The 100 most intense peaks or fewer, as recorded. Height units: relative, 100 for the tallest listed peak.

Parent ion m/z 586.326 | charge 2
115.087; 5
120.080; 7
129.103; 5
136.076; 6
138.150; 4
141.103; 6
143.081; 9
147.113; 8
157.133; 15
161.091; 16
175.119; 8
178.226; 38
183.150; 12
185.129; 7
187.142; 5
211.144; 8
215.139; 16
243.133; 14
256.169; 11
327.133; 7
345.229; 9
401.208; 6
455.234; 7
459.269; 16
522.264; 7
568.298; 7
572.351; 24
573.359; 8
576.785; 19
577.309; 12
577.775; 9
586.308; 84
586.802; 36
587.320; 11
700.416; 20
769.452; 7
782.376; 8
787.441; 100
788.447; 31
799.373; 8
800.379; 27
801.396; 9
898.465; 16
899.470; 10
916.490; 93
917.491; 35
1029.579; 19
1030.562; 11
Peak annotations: 175.119 y1+; 345.229 y3+; 459.269 y4+; 572.351 y5+; 700.416 y6+; 787.441 y7+; 916.490 y8+; 1029.579 y9+; 143.081 b2+; 256.169 b3+; 898.465 y8-H2O+; 115.087 a2+; 577.309 prec-H2O++; 157.133 int. AI-CO; 185.129 int. AI; 215.139 int. IE-CO; 243.133 int. IE; 401.208 int. AIES; 573.359 y5+ 13C; 788.447 y7+ 13C; 899.470 y8-H2O+ 13C; 917.491 y8+ 13C
Leading candidate: AAIESQLNGLR, probability 99%
Chemical formula: C49H86N16O17
Intensity explained: 56%
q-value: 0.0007
Protein match: Uncharacterized protein (I4F81_007068, A0ACC3C3Y6)
Measured neutral mass: 1170.637 Da
Order not fixed by the main ion series: G9-L10

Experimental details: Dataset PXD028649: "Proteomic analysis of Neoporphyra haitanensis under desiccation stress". The origin of the sample is Pyropia haitanensis. Sample details: material: thalli; treatment: desiccation to 5% relative water content. The sample was digested using trypsin. MS2 spectra: HCD, acquired on Orbitrap Fusion Lumos.